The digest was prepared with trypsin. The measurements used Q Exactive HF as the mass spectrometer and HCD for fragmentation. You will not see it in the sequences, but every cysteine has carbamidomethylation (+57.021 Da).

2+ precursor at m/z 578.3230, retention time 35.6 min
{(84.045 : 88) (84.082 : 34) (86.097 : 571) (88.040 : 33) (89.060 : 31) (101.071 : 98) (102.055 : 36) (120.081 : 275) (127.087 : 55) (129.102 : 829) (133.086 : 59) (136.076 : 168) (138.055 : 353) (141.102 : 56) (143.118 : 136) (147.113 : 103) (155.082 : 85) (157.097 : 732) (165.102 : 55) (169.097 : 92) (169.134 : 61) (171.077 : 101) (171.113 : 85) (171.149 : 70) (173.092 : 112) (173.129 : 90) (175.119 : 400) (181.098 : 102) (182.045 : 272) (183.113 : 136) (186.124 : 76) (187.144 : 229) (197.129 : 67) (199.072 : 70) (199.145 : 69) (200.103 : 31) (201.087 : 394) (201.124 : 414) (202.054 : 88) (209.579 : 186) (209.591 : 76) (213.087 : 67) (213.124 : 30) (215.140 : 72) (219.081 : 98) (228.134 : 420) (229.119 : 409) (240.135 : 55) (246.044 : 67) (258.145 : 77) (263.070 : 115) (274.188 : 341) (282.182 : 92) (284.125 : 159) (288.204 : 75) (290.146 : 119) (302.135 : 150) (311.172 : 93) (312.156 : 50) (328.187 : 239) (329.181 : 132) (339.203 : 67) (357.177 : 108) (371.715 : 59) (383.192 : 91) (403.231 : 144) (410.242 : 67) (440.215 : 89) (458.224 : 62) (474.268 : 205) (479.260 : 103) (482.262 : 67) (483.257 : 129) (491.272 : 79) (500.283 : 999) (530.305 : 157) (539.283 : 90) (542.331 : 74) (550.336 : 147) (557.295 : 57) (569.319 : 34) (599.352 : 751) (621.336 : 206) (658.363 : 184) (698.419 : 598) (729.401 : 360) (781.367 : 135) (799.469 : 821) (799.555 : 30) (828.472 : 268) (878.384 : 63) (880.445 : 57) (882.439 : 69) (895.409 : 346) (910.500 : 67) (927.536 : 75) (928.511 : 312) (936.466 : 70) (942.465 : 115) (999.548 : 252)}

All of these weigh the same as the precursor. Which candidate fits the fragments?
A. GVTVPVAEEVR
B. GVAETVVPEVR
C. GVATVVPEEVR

Option: B; peptide: GVAETVVPEVR. b and y ions matched in the spectrum: 7 for A, 14 for B and 9 for C.

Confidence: 99%
Fragment assignments:
immonium E-H2O	84.045
immonium E	102.055
a2	129.102
int VA-CO	143.118
b2	157.097
int VP-CO	169.134
int VA	171.113
int VV-CO	171.149
int AE-CO	173.092
int TV-CO	173.129
y1	175.119
int TV-H2O	183.113
int VP	197.129
int VV	199.145
int AE	201.087
int TV	201.124
b3	228.134
int EV	229.119
y2	274.188
int AET-H2O	284.125
int AET	302.135
a4	329.181
b4	357.177
y3	403.231
b5-H2O	440.215
b5	458.224
y4-NH3	483.257
y9-H2O^2	491.272
y4	500.283
b6-H2O	539.283
b6	557.295
precursor-H2O^2	569.319
y5	599.352
y6	698.419
y7	799.469
y8-H2O	910.500
y8	928.511
y9	999.548